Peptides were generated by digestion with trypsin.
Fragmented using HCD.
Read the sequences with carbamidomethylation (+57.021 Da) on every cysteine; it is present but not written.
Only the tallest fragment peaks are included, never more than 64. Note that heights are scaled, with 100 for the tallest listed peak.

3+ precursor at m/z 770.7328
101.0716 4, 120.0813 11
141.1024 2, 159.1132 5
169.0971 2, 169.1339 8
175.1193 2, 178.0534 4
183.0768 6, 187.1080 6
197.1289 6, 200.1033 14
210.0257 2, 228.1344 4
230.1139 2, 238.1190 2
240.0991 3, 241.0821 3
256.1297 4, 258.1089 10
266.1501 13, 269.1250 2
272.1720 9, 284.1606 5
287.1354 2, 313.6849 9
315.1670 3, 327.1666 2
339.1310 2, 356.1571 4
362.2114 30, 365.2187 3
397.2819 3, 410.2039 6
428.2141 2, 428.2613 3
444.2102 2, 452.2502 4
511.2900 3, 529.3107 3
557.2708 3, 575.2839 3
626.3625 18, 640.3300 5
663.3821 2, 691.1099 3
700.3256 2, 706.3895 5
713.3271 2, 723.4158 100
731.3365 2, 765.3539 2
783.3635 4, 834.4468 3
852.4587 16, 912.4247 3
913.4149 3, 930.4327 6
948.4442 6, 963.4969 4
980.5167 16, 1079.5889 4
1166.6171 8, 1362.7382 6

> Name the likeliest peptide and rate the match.
AQSSPASATFPVSVQEPPTK(fo)PR (prob. 90%)

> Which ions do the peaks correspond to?
y1 at 175.1193, y2 at 272.1720, y3 at 428.2613, y4 at 529.3107, y5 at 626.3625, y5^2+ at 313.6849, y6 at 723.4158, y6^2+ at 362.2114, y7 at 852.4587, y8 at 980.5167, y9 at 1079.5889, y10 at 1166.6171, y12 at 1362.7382, b2 at 200.1033, b3 at 287.1354, b8 at 700.3256, b10 at 948.4442, y6-NH3 at 706.3895, y7-H2O at 834.4468, y8-NH3 at 963.4969, b2-NH3 at 183.0768, b3-H2O at 269.1250, b4-H2O at 356.1571, b9-H2O at 783.3635, b10-H2O at 930.4327, int. PA-CO at 141.1024, int. VS-CO at 159.1132, int. PA at 169.0971, int. PV-CO at 169.1339, int. VS at 187.1080, int. PV at 197.1289, int. VQ at 228.1344, int. ASA at 230.1139, int. SPA-H2O at 238.1190, int. QE-H2O at 240.0991, int. SPA at 256.1297, int. QE at 258.1089, int. PVS-H2O at 266.1501, int. PVS at 284.1606, int. SVQ at 315.1670, int. PASA at 327.1666, int. PASAT at 428.2141, int. SVQE at 444.2102, int. PPTK(fo) at 452.2502, int. PVSVQ at 511.2900, int. PASATF at 575.2839, int. PVSVQE at 640.3300, imm Q at 101.0716, imm F at 120.0813

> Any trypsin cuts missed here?
The peptide contains none.

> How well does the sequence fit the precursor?
The error is +4.9 ppm, given a calculated m/z of 770.7290.

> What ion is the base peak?
The annotation at m/z 723.4158 is y6, which stands for the last 6 residues (PPTKPR), charge 1+.

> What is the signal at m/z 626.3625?
m/z 626.3625: y5, the last 5 residues (PTKPR), charge 1+.